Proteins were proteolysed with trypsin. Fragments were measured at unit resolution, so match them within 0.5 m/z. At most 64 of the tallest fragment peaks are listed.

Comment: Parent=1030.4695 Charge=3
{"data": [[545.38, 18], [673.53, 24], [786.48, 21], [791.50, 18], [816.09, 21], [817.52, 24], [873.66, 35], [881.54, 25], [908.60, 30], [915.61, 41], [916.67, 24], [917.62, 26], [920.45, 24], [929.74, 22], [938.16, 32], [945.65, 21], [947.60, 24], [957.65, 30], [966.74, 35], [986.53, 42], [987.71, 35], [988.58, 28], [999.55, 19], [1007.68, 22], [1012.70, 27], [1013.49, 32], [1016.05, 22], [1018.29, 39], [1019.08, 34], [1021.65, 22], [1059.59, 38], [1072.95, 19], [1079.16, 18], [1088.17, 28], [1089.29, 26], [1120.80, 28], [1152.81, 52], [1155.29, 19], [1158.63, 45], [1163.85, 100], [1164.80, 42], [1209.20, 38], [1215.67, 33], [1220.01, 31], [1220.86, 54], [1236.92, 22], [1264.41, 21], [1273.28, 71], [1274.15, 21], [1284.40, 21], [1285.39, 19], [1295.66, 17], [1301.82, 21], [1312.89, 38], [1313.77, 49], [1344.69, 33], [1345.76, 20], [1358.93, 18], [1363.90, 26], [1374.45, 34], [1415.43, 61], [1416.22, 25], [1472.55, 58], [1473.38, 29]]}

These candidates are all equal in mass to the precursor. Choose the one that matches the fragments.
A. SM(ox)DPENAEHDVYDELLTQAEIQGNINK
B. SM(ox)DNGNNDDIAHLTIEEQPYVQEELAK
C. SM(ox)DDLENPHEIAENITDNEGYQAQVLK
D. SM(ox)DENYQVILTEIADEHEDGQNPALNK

Answer: A
Totals of matched b and y ions: 18 for A, 7 for B, 7 for C and 5 for D.

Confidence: 0.99
Peak assignments: y5 (545.38); y6 (673.53); y7 (786.48); b15^2 (881.54); y8 (915.61); y8 isotope (916.67); b16^2 (938.16); y9 (986.53); b19-H2O^2 (1079.16); b19^2 (1088.17); b20^2 (1152.81); b21^2 (1209.20); y11 (1215.67); b22^2 (1273.28); b23^2 (1301.82); b24^2 (1358.93); b25^2 (1415.43); b26^2 (1472.55)